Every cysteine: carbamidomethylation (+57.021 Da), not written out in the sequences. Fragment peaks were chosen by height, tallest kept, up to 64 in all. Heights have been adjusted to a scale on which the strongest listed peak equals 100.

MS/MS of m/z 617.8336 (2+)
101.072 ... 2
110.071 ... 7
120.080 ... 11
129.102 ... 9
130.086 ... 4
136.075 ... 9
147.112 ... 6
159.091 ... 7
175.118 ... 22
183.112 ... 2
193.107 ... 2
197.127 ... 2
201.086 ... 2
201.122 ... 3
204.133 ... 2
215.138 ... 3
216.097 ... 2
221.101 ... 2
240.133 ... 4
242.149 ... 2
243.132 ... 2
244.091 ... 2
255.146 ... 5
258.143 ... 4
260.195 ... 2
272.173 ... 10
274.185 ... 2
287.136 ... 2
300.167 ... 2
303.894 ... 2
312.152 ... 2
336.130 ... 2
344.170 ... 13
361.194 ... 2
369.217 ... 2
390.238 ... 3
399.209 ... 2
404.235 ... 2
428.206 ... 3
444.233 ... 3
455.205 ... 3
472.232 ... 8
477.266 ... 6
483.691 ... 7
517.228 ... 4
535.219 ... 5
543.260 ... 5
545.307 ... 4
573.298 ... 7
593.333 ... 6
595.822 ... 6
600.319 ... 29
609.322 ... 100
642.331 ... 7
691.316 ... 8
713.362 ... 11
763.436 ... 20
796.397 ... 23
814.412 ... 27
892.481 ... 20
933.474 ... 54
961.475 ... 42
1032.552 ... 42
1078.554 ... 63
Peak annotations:
- y1 +R, 175.12
- y2 +V, 274.19
- y5 +ATF, 593.33
- y7 +AV, 763.44
- y8 +E, 892.48
- y9 +W, 1078.55
- b3 +RWE, 472.23
- b4 +A, 543.26
- b5 +V, 642.33
- b6 +A, 713.36
- b7 +T, 814.41
- b8 +F, 961.48
- b3-17, 455.21
- b7-18, 796.40
- a3, 444.23
- precursor-17^2+, 609.32
- int EA, 201.09
- int AVA, 242.15
- F immonium, 120.08
- W immonium, 159.09
Match: RWEAVATFVR
ID confidence: 99%
Could also be: none in contention
Modifications: none | Mass error: -7.4 ppm | Intensity explained: 57% | Bond coverage: 9 of 9 | Protein match: DnaJ homolog subfamily C member 2 (PPAR00522_LOCUS4686, A0A7S0USX6) | Location: 502-511 | Measured neutral mass: 1233.653 Da | Order taken from the database: none

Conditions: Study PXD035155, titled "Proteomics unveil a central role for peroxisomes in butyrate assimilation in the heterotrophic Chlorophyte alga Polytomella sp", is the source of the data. The sample comes from Polytomella sp. SAG 198.80. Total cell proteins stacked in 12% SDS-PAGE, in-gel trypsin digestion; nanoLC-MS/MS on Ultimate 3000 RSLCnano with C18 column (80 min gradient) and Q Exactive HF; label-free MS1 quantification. Experimental condition: strain: SAG 198.80; material: cells; medium: HAP medium with acetate (1 gC/L); time: exponential growth phase. Protease used: trypsin. Run on Q Exactive HF.